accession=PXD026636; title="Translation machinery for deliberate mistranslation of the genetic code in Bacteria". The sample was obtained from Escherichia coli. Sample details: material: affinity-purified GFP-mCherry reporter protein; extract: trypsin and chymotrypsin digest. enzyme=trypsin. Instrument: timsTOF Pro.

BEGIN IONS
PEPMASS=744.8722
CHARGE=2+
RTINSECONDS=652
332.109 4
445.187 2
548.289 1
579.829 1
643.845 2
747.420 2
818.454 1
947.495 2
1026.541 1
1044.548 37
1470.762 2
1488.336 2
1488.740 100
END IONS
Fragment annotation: y4 = 548.289; y6 +AK = 747.420; y7 +A = 818.454; y8 +E = 947.495; y9 +P = 1044.548; y11 2+ +EI = 643.845; b3 +SDE = 332.109; b4 +I = 445.187; y9-H2O = 1026.541; precursor = 1488.740
Top hit: SDEIPEAAKEIMR
Match probability: 99%
Precursor error: +0.6 ppm; Matched intensity: 96%; Backbone bonds with an ion: 7 of 12; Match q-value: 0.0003; Organism: Escherichia coli; Measured neutral mass: 1487.730 Da